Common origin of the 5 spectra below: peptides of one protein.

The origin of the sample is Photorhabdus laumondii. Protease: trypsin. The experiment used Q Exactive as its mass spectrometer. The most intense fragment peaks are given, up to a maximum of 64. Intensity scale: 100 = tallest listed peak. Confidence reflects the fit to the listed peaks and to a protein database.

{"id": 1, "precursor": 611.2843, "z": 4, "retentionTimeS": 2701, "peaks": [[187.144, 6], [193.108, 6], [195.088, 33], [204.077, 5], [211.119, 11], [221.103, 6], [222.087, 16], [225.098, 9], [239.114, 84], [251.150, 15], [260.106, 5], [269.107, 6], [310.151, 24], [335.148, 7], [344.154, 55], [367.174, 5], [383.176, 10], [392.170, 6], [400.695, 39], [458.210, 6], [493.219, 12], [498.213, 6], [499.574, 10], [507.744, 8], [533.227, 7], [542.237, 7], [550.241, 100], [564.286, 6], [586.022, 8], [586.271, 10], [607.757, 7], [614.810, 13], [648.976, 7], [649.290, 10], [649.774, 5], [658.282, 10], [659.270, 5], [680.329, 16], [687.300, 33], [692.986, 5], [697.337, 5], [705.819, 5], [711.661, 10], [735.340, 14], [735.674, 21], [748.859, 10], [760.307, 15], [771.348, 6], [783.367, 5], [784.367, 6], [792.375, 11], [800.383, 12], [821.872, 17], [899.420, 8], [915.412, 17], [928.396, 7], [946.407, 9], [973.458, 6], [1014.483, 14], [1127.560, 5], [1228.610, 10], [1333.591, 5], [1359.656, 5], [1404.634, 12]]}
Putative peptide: THAGMFDVSHMTIVDLHGTGC(cam)R
Conf.: high
Runners-up: none
Ion assignments:
550.24 → y5
239.11 → b2
344.15 → y6++
400.70 → y7++
195.09 → int(HG)
687.30 → y6
310.15 → b3
735.67 → y20+++ 13C
915.41 → y8
821.87 → b15++
680.33 → y12++
760.31 → b7
251.15 → int(LH)
735.34 → y20+++
1014.48 → y9
614.81 → y11++
800.38 → y7
493.22 → y4
792.38 → y14++
211.12 → a2
748.86 → y13++
658.28 → b12++
711.66 → y19+++
499.57 → y13+++
586.27 → y21++++ 13C
1228.61 → y11
946.41 → b9
225.10 → int(SH)
507.74 → y9++
586.02 → y21++++
899.42 → y16++
648.98 → y17+++
335.15 → y2
928.40 → b9-H2O
607.76 → b11++
542.24 → b10++
564.29 → y10++
221.10 → b2-H2O
269.11 → int(HM)
392.17 → y3
498.21 → b5
458.21 → y8++
260.11 → int(AGM)
1359.66 → y12
367.17 → b4
705.82 → b13-H2O++
1127.56 → y10

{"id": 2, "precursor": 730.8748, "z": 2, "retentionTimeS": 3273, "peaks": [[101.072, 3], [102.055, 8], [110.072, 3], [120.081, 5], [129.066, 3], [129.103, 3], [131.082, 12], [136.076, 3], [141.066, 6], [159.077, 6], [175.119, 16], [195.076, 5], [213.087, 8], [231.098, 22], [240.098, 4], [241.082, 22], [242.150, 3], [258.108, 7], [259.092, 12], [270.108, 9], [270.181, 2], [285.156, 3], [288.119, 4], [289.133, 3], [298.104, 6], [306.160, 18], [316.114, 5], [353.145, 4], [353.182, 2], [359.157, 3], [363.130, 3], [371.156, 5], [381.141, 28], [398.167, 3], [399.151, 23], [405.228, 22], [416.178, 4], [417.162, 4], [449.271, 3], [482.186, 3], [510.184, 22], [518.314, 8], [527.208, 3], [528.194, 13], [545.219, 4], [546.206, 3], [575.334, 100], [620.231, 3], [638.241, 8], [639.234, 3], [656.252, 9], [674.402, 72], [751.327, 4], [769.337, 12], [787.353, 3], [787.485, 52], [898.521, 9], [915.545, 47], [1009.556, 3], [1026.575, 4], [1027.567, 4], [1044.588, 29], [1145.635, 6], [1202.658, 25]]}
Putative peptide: EEGTEQLVGLVMR
Conf.: high
Runners-up: none
Ion assignments:
575.33 → y5
674.40 → y6
787.49 → y7
915.55 → y8
1044.59 → y9
1202.66 → y11
399.15 → b4-H2O
405.23 → y3
231.10 → a2
241.08 → b2-H2O
306.16 → y2
175.12 → y1
528.19 → b5-H2O
259.09 → b2
131.08 → int(GT-CO)
769.34 → b7-H2O
656.25 → b6-H2O
898.52 → y8-NH3
518.31 → y4
102.06 → a1
258.11 → int(EQ)
298.10 → b3-H2O
159.08 → int(GT)
1145.64 → y10
141.07 → int(GT-H2O)
316.11 → b3
1027.57 → y9-NH3
417.16 → b4
288.12 → a3
416.18 → int(GTEQ)
240.10 → int(EQ-H2O)
1026.58 → y9-H2O
787.35 → b7
289.13 → y2-NH3
359.16 → int(TEQ)
546.21 → b5
242.15 → int(QL)
101.07 → Imm-Q
270.18 → int(LVG)

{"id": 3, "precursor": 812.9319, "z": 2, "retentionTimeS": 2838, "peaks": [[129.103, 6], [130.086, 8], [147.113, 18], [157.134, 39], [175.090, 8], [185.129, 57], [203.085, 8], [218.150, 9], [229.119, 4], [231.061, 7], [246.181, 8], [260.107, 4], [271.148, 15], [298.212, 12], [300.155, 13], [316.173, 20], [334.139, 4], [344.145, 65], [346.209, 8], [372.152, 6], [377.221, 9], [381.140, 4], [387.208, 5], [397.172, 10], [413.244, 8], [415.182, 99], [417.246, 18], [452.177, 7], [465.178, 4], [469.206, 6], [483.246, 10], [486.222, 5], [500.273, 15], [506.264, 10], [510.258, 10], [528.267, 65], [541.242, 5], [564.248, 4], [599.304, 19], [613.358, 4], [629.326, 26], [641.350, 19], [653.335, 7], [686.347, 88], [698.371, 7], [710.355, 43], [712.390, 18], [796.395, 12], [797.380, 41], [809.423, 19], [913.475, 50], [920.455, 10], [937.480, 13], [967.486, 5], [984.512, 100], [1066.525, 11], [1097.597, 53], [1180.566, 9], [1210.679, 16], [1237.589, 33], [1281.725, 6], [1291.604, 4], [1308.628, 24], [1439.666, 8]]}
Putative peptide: DDLALIAVQGPDAQAK
Conf.: high
Runners-up: none
Ion assignments:
984.51 → y10
415.18 → b4
686.35 → y7
528.27 → b5
344.15 → b3
185.13 → int(LA)
1097.60 → y11
913.48 → y9
797.38 → y8-NH3
157.13 → int(LA-CO)
629.33 → y6
641.35 → b6
712.39 → b7
417.25 → y4
147.11 → y1
1210.68 → y12
500.27 → a5
300.16 → int(DLA)
298.21 → int(LAL)
796.40 → y8-H2O
510.26 → b5-H2O
397.17 → b4-H2O
218.15 → y2
413.24 → int(DLAL)
130.09 → y1-NH3
346.21 → y3
231.06 → b2
1281.73 → y13
129.10 → y1-H2O
967.49 → y10-NH3
229.12 → int(DL)
613.36 → a6

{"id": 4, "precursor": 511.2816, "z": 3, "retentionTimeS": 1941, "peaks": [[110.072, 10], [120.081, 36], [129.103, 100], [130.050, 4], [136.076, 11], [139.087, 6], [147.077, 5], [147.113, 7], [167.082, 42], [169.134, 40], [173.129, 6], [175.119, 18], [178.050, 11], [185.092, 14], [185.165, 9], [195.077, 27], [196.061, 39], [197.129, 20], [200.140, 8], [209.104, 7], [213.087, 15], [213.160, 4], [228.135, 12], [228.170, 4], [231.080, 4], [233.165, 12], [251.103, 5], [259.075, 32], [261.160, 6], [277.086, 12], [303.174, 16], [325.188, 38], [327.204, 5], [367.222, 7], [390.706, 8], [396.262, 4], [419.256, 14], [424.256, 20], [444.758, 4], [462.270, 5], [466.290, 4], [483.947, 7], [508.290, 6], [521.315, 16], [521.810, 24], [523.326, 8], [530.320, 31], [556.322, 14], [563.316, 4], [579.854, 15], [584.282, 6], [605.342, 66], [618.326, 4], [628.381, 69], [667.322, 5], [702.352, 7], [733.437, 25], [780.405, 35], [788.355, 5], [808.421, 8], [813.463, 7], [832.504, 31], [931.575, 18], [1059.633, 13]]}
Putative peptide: EM(ox)PVQVVKPSFVR
Conf.: high
Runners-up: none
Ion assignments:
628.38 → y11++
605.34 → y5
167.08 → int(PS-H2O)
169.13 → int(PV-CO)
325.19 → int(PVQ)
120.08 → Imm-F
259.08 → b2-H2O
530.32 → y9++
832.50 → y7
733.44 → y6
521.81 → y9-NH3++
424.26 → int(PVQV)
197.13 → int(PV)
931.58 → y8
175.12 → y1
521.32 → y9-H2O++
303.17 → y5++
579.85 → y10++
213.09 → b2-CH4SO
419.26 → y11+++
185.09 → int(PS)
1059.63 → y9
277.09 → b2
228.14 → int(VQ)
200.14 → int(VQ-CO)
523.33 → int(PVQVV)
367.22 → y6++
508.29 → y4
327.20 → int(VQV)
466.29 → y8++
228.17 → int(VK)

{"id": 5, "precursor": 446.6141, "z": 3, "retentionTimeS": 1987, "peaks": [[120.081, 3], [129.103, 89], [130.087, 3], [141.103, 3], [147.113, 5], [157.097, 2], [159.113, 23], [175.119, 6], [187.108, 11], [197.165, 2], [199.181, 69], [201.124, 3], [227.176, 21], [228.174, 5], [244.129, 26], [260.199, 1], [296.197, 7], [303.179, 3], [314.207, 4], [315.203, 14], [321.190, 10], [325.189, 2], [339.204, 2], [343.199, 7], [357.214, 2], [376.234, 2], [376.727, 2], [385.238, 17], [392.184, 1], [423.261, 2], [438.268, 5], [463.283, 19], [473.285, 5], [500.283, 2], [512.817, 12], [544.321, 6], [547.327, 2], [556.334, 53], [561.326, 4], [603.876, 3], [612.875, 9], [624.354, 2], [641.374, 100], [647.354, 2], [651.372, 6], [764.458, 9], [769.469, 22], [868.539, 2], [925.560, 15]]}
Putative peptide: LLSVGVKPAGLGAR
Conf.: high
Runners-up: none
Ion assignments:
641.37 → y7
129.10 → int(VG-CO)
199.18 → a2
556.33 → y12++
244.13 → int(SVG)
159.11 → int(SV-CO)
769.47 → y8
227.18 → b2
463.28 → y10++
385.24 → y8++
925.56 → y10
512.82 → y11++
187.11 → int(SV)
321.19 → y7++
612.88 → y13++
296.20 → b3-H2O
343.20 → int(SVGV)
175.12 → y1
544.32 → y6
473.29 → y5
228.17 → int(VK)
314.21 → b3
303.18 → y3
603.88 → y13-H2O++
201.12 → int(LS)
157.10 → int(VG)
868.54 → y9
624.35 → y7-NH3
376.73 → y8-NH3++
339.20 → int(PAGL)
547.33 → y12-H2O++
357.21 → int(LSVG)

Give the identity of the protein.
Aminomethyltransferase (gcvT, Q7N197).

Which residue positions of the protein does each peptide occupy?
THAGMFDVSHMTIVDLHGTGCR (42-63), DDLALIAVQGPDAQAK (140-155), LLSVGVKPAGLGAR (211-224), EEGTEQLVGLVMR (275-287), EMPVQVVKPSFVR (346-358).

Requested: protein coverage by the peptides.
Of the 364 residues in the protein, the peptides cover 78, or 21%.